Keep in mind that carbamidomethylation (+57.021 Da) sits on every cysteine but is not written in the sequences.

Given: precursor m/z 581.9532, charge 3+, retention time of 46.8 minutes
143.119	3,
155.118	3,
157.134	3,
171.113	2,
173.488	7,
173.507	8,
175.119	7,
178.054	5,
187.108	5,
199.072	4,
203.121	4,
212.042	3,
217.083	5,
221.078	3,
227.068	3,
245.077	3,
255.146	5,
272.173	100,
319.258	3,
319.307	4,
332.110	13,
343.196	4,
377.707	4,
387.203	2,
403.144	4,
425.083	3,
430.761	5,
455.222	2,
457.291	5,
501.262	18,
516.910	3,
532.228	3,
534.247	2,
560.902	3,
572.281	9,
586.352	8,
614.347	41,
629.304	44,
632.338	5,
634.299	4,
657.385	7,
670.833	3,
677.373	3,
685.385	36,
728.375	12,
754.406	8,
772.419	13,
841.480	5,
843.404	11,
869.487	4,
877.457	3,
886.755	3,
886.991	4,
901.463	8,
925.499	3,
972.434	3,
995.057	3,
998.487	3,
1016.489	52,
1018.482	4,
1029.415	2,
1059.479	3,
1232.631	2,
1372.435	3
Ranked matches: {"RCLAIASEDVGNADPR": 0.99}
Modifications: only the fixed ones; Error: +0.5 ppm; Matched intensity: 76%; Residues whose order the peaks leave open: R1-A4, N12-A13
Peak assignments:
175.12,y1
272.17,y2
387.20,y3
572.28,y5
629.30,y6
728.38,y7
843.40,y8
972.43,y9
1059.48,y10
501.26,b4
614.35,b5
685.39,b6
343.20,b6^2+
772.42,b7
901.46,b8
1016.49,b9
255.15,y2-17
754.41,b7-18
377.71,b7-18^2+
998.49,b9-18
586.35,a5
657.39,a6
199.07,internal SE-18
217.08,internal SE
227.07,internal ED-18
245.08,internal ED
332.11,internal SED

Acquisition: The enzyme used for digestion was trypsin. These are HCD spectra.